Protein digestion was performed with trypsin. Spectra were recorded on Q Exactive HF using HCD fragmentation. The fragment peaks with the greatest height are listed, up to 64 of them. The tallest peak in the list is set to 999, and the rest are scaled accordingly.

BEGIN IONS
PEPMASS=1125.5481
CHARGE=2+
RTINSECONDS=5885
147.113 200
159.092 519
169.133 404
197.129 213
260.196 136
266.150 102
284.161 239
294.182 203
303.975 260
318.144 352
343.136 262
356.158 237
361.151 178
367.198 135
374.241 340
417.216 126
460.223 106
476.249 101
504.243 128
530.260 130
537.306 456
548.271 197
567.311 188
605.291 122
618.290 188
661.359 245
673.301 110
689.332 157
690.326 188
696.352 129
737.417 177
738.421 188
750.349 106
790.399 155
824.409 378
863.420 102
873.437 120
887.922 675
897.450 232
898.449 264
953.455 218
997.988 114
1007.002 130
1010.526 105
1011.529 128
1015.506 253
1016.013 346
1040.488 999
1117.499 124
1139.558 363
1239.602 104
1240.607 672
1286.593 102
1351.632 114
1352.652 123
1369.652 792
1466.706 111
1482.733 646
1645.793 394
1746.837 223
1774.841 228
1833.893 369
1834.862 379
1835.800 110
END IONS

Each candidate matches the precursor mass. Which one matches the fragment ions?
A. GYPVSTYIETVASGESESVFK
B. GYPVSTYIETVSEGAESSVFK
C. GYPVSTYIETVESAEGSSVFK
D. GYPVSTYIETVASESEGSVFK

The answer is B.

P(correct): 0.99
Annotated peaks: y1 at 147.113; internal PV-28 at 169.133; internal PV at 197.129; internal PVS-18 at 266.150; internal PVS at 284.161; y2 at 294.182; b3 at 318.144; b4 at 417.216; a5 at 476.249; b5 at 504.243; internal PVSTY at 548.271; y5 at 567.311; b6 at 605.291; internal PVSTYI at 661.359; y6 at 696.352; b7-18 at 750.349; y8 at 824.409; b8-18 at 863.420; y9 at 953.455; y19-17(2+) at 1007.002; y19(2+) at 1015.506; y19(2+) 13C at 1016.013; y10 at 1040.488; y11 at 1139.558; y12 at 1240.607; y13-18 at 1351.632; y13 at 1369.652; y14 at 1482.733; y15 at 1645.793; y16 at 1746.837; y17 at 1833.893